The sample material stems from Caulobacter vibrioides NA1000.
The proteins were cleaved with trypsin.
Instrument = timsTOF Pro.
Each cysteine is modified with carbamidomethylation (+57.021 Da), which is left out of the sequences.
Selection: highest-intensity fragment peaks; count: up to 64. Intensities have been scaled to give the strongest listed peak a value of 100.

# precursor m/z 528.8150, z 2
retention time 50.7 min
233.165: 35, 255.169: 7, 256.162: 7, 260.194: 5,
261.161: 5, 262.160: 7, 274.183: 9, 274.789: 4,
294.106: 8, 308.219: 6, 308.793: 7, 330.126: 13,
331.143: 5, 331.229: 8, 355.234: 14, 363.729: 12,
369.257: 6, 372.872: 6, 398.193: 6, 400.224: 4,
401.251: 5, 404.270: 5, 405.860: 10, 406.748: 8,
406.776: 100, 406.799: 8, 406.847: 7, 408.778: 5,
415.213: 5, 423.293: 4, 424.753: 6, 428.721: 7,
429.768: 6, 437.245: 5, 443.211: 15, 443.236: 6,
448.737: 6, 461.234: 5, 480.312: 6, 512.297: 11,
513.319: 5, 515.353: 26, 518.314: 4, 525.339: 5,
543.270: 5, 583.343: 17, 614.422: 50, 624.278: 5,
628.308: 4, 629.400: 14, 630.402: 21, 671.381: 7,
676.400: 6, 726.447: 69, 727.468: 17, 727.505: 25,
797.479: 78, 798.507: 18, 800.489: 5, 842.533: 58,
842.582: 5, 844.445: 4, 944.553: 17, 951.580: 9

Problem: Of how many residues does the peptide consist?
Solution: The peptide has 10 residues.

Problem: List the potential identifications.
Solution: DVDLVLAALK
ID confidence: secure, 99%
Competing matches: none found

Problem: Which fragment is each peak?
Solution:
842.533	y8
614.422	y6
515.353	y5
727.505	y7
443.211	b4
355.234	int. VLAA
330.126	b3
331.229	y3
260.194	y2

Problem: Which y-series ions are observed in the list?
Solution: y2, y3, y5, y6, y7 and y8.

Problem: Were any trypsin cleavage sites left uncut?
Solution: Zero missed sites.